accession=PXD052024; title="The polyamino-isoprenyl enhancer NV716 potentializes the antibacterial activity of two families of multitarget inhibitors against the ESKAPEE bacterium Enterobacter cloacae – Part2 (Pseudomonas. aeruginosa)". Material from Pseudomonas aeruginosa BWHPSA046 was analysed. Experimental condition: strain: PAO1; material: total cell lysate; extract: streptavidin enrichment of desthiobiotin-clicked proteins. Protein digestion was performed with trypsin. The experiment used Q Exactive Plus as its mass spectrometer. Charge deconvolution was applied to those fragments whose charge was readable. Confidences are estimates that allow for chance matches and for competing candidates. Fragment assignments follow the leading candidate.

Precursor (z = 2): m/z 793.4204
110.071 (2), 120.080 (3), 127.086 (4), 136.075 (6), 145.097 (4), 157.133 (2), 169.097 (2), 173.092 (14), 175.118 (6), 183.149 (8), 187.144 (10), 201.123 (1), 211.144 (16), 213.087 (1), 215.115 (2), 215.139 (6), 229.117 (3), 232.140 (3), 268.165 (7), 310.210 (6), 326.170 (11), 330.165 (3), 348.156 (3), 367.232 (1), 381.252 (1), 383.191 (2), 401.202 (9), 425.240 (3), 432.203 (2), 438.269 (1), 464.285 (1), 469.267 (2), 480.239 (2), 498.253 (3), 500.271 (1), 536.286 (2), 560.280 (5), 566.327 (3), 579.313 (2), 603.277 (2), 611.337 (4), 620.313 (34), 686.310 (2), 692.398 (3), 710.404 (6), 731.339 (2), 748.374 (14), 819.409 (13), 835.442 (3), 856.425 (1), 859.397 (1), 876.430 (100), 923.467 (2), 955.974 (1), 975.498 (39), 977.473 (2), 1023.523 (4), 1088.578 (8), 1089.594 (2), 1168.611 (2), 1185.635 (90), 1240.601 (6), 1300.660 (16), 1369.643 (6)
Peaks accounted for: 175.118 (y1+) | 232.140 (y2+) | 620.313 (y5+) | 748.374 (y6+) | 819.409 (y7+) | 876.430 (y8+) | 975.498 (y9+) | 1088.578 (y10+) | 1185.635 (y11+) | 1300.660 (y12+) | 173.092 (b2+) | 401.202 (b4+) | 498.253 (b5+) | 611.337 (b6+) | 710.404 (b7+) | 215.115 (y2-NH3+) | 731.339 (y6-NH3+) | 859.397 (y8-NH3+) | 536.286 (y10-NH3++) | 1168.611 (y11-NH3+) | 268.165 (b3-H2O+) | 383.191 (b4-H2O+) | 480.239 (b5-H2O+) | 692.398 (b7-H2O+) | 145.097 (a2+) | 183.149 (int. PL-CO) | 187.144 (int. TI-CO) | 201.123 (int. ID-CO) | 211.144 (int. PL) | 213.087 (int. DP) | 215.139 (int. TI) | 229.117 (int. ID) | 310.210 (int. PLV) | 326.170 (int. IDP) | 330.165 (int. TID) | 367.232 (int. PLVG) | 425.240 (int. DPLV) | 438.269 (int. PLVGA) | 566.327 (int. PLVGAQ) | 136.075 (Imm-Y)
Top candidate: ATIDPLVGAQPYQGR
Estimated confidence: 99%
Not ruled out: none found
Chemical formula: C70H112N20O22
Calculated monoisotopic mass: 1584.8260 Da
Error: +0.2 ppm
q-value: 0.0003
Protein: Succinate--CoA ligase [ADP-forming] subunit beta (sucC, P53593)
Location: 147-161
Species: Pseudomonas aeruginosa
Observed mass: 1584.826 Da